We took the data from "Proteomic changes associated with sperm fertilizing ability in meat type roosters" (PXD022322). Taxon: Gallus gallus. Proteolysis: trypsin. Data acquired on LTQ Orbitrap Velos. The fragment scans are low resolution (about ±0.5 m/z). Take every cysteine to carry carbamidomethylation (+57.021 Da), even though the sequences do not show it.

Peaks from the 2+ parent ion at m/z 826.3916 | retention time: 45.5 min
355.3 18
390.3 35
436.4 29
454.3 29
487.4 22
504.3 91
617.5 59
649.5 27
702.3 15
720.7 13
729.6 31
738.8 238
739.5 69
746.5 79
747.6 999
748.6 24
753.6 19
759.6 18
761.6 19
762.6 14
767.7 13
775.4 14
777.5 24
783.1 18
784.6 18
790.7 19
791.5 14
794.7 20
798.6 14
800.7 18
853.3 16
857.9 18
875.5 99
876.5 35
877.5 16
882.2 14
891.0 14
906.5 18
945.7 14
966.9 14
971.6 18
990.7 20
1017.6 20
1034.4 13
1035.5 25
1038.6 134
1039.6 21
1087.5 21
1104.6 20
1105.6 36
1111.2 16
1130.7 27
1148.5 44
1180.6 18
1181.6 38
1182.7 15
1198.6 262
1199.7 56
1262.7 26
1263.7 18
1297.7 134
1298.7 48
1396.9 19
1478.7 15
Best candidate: SAPVVCYEELNSQR (confident)
Formula: C69H110N20O25S
Precursor mass error: +0.9 ppm
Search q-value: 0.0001
Organism: Gallus gallus
Residues the ladder does not order: S1-A2, P3-V4, S12-R14
Ions assigned: 390.3 -> y3 | 436.4 -> b5-H2O | 454.3 -> b5 | 487.4 -> y4-NH3 | 504.3 -> y4 | 617.5 -> y5 | 649.5 -> y10 2+ | 729.6 -> y6-NH3 | 738.8 -> y12-H2O 2+ or y12-NH3 2+ | 746.5 -> y6 | 747.6 -> y12 2+ | 777.5 -> b7 | 875.5 -> y7 | 876.5 -> y7 iso1 | 1017.6 -> b9-H2O | 1035.5 -> b9 | 1038.6 -> y8 | 1039.6 -> y8 iso1 | 1130.7 -> b10-H2O | 1148.5 -> b10 | 1181.6 -> y9-NH3 | 1182.7 -> y9-NH3 iso1 | 1198.6 -> y9 | 1199.7 -> y9 iso1 | 1262.7 -> b11 | 1263.7 -> b11 iso1 | 1297.7 -> y10 | 1298.7 -> y10 iso1